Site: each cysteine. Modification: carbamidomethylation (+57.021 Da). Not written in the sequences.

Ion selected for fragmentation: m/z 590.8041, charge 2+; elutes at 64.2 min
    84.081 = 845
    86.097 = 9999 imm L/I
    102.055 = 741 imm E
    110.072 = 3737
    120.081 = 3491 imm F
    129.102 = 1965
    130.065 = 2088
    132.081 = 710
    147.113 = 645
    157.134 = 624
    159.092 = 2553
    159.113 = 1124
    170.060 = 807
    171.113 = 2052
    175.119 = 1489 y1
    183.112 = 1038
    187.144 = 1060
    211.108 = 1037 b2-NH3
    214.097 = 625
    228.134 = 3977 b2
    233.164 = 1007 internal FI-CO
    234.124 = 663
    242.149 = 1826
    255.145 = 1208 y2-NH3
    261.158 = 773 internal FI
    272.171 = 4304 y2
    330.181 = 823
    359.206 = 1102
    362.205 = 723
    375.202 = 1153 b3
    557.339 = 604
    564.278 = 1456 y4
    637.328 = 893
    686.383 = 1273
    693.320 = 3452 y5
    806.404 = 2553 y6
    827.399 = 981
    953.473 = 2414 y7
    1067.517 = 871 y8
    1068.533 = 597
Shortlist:
#1 INFIEYEPR | secure
PTMs: none | Elemental formula: C55H81N13O16 | Bonds covered: 7 of 8 | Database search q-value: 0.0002 | Protein match: Uncharacterized protein (DPMN_031694, A0A9D4RJK0) | Taxon: Dreissena polymorpha | Neutral mass: 1179.594 Da

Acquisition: The sample under study is from Dreissena polymorpha. Proteolysis: trypsin. Recorded on Q Exactive HF.